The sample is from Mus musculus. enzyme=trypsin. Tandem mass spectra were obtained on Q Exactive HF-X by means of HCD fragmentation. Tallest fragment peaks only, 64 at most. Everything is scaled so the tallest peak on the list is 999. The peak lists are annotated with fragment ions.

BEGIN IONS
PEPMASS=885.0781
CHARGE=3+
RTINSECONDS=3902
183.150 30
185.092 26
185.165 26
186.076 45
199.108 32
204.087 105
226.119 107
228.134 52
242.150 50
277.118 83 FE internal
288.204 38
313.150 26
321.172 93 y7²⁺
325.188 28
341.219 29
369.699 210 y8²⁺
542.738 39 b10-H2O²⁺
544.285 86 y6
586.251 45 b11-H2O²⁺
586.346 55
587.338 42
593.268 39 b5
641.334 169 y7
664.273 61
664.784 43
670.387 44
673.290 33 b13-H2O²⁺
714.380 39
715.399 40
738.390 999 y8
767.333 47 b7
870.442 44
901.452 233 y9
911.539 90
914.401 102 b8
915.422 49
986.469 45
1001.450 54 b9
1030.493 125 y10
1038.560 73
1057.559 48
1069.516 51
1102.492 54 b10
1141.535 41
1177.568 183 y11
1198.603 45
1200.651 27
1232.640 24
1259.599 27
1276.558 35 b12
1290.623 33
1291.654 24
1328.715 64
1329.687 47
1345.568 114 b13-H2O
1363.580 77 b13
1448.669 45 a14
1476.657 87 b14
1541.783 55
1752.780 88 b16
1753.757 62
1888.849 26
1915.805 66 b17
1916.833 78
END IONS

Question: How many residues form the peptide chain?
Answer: The peptide has 25 residues.

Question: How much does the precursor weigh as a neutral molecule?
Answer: 2652.212 Da, found by subtracting 1.00728 from the m/z and multiplying the difference by 3.

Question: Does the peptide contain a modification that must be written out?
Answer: The answer is no.

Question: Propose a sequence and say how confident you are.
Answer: RDSAYSSFSTSSSIFEYPPPGGSAR
Certainty: 99%
Next best: -

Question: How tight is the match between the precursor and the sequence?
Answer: The theoretical value, m/z 885.0770, yields a relative error of +1.2 ppm.

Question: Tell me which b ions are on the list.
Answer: b5, b7, b8, b9, b10, b12, b13, b14, b16 and b17.

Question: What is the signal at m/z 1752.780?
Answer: m/z 1752.780: b16, the first 16 residues (RDSAYSSFSTSSSIFE), charge 1+.